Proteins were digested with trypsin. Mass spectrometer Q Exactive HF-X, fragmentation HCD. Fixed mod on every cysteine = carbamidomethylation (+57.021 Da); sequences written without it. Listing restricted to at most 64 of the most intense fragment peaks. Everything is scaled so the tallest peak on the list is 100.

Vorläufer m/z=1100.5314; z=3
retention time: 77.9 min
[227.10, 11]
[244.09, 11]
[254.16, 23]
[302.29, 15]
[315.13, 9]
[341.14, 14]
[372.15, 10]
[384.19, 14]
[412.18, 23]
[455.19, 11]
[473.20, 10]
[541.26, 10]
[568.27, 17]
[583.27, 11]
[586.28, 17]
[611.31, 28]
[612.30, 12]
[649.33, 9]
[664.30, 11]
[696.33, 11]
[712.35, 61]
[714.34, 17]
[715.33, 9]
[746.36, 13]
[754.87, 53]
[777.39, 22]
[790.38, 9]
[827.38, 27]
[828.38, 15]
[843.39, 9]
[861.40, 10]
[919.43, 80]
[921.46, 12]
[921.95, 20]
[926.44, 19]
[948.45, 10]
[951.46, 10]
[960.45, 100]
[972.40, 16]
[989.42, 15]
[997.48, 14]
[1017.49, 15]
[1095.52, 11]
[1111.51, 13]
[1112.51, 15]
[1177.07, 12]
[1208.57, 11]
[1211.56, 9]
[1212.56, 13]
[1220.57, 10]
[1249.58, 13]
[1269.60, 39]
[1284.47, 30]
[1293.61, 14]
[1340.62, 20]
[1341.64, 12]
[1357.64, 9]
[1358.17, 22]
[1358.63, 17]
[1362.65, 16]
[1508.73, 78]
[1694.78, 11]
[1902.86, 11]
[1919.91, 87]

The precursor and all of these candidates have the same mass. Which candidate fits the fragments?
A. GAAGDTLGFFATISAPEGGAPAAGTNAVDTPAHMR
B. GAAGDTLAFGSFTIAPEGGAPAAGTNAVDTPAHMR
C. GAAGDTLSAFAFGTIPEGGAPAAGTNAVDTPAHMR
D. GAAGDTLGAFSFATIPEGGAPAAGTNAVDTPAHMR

Selected: D, GAAGDTLGAFSFATIPEGGAPAAGTNAVDTPAHMR. The b and y ion matches total 18 for A, 21 for B, 18 for C and 23 for D.

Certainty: 0.99
Fragment matches: 960.45 [y_20++], 1919.91 [y_20], 1508.73 [y_15], 712.35 [y_6], 754.87 [y_15++], 1269.60 [y_12], 611.31 [y_5], 827.38 [y_7], 412.18 [int PEGGA], 1340.62 [y_13], 926.44 [y_8], 586.28 [b_7], 714.34 [b_9], 568.27 [b_7-H2O], 1362.65 [b_15-H2O], 1112.51 [y_10 13C], 341.14 [int PEGG], 1293.61 [y_26++], 997.48 [y_9], 1249.58 [b_14-H2O], 1212.56 [y_11], 1111.51 [y_10], 746.36 [y_15-NH3++], 244.09 [int AGD], 227.10 [int PE], 1095.52 [b_12], 696.33 [b_9-H2O], 1902.86 [y_20-NH3], 455.19 [b_6-H2O], 372.15 [b_5], 473.20 [b_6], 951.46 [y_20-H2O++], 861.40 [b_10], 948.45 [b_11], 1357.64 [y_28++], 315.13 [int AAGD], 843.39 [b_10-H2O], 790.38 [y_16++], 1211.56 [y_25-NH3++]